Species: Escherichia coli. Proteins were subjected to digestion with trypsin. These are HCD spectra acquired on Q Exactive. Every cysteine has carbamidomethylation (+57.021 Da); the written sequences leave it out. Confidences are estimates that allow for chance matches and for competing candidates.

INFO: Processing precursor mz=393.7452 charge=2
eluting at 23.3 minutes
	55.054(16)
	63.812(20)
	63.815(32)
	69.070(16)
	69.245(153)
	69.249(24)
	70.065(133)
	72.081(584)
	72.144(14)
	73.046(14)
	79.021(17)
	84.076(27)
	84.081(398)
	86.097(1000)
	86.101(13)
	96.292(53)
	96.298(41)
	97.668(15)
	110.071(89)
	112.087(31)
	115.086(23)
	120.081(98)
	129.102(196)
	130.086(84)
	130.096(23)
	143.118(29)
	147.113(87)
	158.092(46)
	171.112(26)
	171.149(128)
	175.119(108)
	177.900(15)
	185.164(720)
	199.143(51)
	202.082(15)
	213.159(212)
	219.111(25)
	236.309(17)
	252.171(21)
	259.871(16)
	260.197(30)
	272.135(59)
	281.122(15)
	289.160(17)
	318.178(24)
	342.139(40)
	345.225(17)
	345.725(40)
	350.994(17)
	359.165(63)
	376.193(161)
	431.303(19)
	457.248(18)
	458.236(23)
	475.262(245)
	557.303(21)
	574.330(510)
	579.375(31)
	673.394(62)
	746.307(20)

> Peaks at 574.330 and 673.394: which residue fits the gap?
The peaks are 99.064 apart, matching valine (V) with residue mass 99.068.

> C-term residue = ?
R = arginine.

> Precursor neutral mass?
Taking the proton mass 1.00728 off the m/z and then multiplying by 2 gives 785.476 Da.

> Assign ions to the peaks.
86.097 is immonium L/I, 185.164 is a2, 72.081 is immonium V, 574.330 is y5, 475.262 is y4, 213.159 is b2, 376.193 is y3, 171.149 is int. VV-CO, 175.119 is y1, 359.165 is y3-NH3, 673.394 is y6, 272.135 is y2-NH3, 199.143 is int. VV, 158.092 is y1-NH3, 112.087 is immonium R-NH3, 458.236 is y4-NH3, 557.303 is y5-NH3, 457.248 is y4-H2O, 289.160 is y2, 202.082 is int. SN

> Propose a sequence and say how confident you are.
LVVVSNR
Conf.: firm
Not ruled out: none

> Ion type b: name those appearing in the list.
b2.